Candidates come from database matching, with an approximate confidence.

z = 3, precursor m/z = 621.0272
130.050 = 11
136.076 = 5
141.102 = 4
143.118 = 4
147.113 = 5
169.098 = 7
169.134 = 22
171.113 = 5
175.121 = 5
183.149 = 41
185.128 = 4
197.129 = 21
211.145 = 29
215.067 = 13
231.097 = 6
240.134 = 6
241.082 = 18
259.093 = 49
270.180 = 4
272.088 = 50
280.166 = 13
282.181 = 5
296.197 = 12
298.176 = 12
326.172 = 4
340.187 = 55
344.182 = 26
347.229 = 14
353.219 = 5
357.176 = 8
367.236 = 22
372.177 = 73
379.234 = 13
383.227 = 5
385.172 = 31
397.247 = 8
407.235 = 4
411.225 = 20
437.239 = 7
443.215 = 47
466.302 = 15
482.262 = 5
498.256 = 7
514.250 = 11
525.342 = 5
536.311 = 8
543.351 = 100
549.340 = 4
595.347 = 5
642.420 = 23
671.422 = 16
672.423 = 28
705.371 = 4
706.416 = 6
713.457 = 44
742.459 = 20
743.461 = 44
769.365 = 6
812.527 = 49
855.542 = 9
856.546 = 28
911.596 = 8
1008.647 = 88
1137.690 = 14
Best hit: [Formyl]-TELAAPIEPVVAVPVTVK, 90%
Error: -0.6 ppm
Bond coverage: 14 of 17
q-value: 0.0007
Peak labels: [(130.050, "b1"), (141.102, "int AP-CO"), (143.118, "int VA-CO"), (147.113, "y1"), (169.098, "int AP"), (169.134, "int PV-CO"), (171.113, "int VA"), (183.149, "int PI-CO"), (185.128, "int LA"), (197.129, "int PV"), (211.145, "int PI"), (231.097, "a2"), (240.134, "int AAP"), (241.082, "b2-H2O"), (259.093, "b2"), (270.180, "int VVA"), (280.166, "int PVT-H2O"), (282.181, "int API"), (296.197, "int PVV"), (298.176, "int PVT"), (326.172, "int EPV"), (340.187, "int PIE"), (344.182, "a3"), (347.229, "y3"), (353.219, "int LAAP"), (367.236, "int PVVA"), (372.177, "b3"), (397.247, "int VPVT"), (411.225, "int APIE"), (437.239, "int PIEP"), (443.215, "b4"), (466.302, "int PVVAV"), (514.250, "b5"), (525.342, "y5-H2O"), (536.311, "int PIEPV"), (543.351, "y5"), (642.420, "y6"), (713.457, "y7"), (812.527, "y8"), (911.596, "y9"), (1008.647, "y10"), (1137.690, "y11")]

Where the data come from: The specimen is from Sordaria macrospora. The sample: material: mycelium; medium: biomalt maize medium (BMM), liquid; time: 3 days growth; extract: anti-TagRFP-T pulldown, in-gel tryptic digest. The digesting enzyme was trypsin. The instrument was Q Exactive HF. The peak lists were processed by MaxQuant, which moves fragments of known charge to their 1+ m/z.